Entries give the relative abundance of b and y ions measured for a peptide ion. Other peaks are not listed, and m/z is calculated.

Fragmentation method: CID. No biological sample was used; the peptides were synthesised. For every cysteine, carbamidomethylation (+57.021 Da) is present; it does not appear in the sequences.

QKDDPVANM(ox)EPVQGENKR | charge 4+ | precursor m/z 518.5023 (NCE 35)
152.111 1 y2++
175.119 1 y1+
182.771 1 y4+++
201.778 1 y5+++
209.132 1 y3++
244.111 2 b4++
244.465 2 y6+++
257.161 1 b2+
277.487 1 y7+++
292.637 1 b5++
302.164 1 y5++
303.214 1 y2+
309.838 1 y8+++
342.172 21 b6++
352.853 1 y9+++
366.193 1 y6++
372.188 1 b3+
377.690 10 b7++
401.864 4 y10+++
415.728 1 y7++
417.257 3 y3+
434.712 5 b8++
439.879 25 y11+++
463.558 36 y12+++
464.254 51 y8++
487.215 7 b4+
496.581 4 y13+++
508.229 8 b9++
528.775 31 y9++
528.931 31 y14+++
546.299 1 y4+
567.274 4 y15+++
572.751 3 b10++
584.267 3 b5+
602.293 21 y10++
603.321 5 y5+
605.616 1 y16+++
621.277 1 b11++
632.963 1 b17+++
648.314 7 y17+++
659.314 31 y11++
683.336 12 b6+
694.833 100 y12++
731.379 1 y6+
744.367 1 y13++
754.373 4 b7+
763.351 1 b14++
792.894 6 y14++
830.448 1 y7+
850.407 1 y15++
868.416 1 b8+
927.501 1 y8+
948.941 1 b17++
1015.451 1 b9+
1056.543 1 y9+

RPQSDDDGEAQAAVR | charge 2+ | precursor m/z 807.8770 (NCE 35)
254.161 10 b2+
274.187 1 y2+
345.224 2 y3+
382.220 1 b3+
401.214 1 y8++
416.262 3 y4+
436.181 1 b8++
469.252 2 b4+
516.241 1 y10++
536.221 2 b10++
544.320 3 y5+
584.279 39 b5+
600.250 3 b11++
615.357 39 y6+
635.768 8 b12++
671.287 4 b13++
681.300 10 y13++
699.306 55 b6+
720.821 2 b14++
729.826 1 y14++
744.400 4 y7+
801.421 100 y8+
814.333 22 b7+
871.354 3 b8+
916.448 54 y9+
1000.397 23 b9+
1031.475 40 y10+
1071.434 3 b10+
1146.502 2 y11+
1199.492 4 b11+
1233.534 6 y12+
1270.529 3 b12+
1341.567 5 b13+
1361.593 7 y13+
1440.635 9 b14+
1458.646 10 y14+

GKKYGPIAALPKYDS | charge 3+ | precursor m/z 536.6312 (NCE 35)
186.124 2 b2+
221.077 1 y2+
239.145 1 b4++
305.148 6 y5++
314.219 1 b3+
316.182 1 b6++
361.690 4 y6++
372.724 12 b7++
384.140 1 y3+
397.208 1 y7++
408.242 11 b8++
432.727 1 y8++
443.761 14 b9++
477.282 1 b4+
489.269 1 y9++
500.303 83 b10++
512.235 2 y4+
548.829 1 b11++
566.306 1 y11++
609.288 100 y5+
612.877 6 b12++
631.356 2 b6+
647.838 1 y12++
694.408 8 b13++
711.885 7 y13++
722.372 15 y6+
744.440 8 b7+
751.922 23 b14++
793.409 15 y7+
815.477 10 b8+
864.446 10 y8+
886.515 4 b9+
977.530 1 y9+
999.599 3 b10+
1074.583 1 y10+
1131.604 1 y11+
1294.668 1 y12+

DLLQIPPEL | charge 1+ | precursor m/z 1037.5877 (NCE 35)
342.202 1 b3+
358.197 5 y3+
455.250 100 y4+
470.261 1 b4+
568.334 6 y5+
583.345 6 b5+
680.398 3 b6+
696.393 1 y6+
777.451 1 b7+
809.477 2 y7+
906.493 10 b8+

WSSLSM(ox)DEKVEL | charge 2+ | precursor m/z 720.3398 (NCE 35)
261.145 6 y2+
274.119 7 b2+
360.213 4 y3+
361.151 2 b3+
440.210 1 y7++
474.235 3 b4+
483.726 2 y8++
488.308 8 y4+
540.268 5 y9++
540.737 5 b9++
561.267 2 b5+
583.784 2 y10++
590.271 17 b10++
617.350 7 y5+
627.300 4 y11++
654.792 100 b11++
708.302 4 b6+
732.377 5 y6+
823.329 6 b7+
879.413 7 y7+
952.372 6 b8+
966.445 23 y8+
1079.529 5 y9+
1080.467 18 b9+
1166.561 17 y10+
1179.535 42 b10+
1253.593 5 y11+
1308.578 1 b11+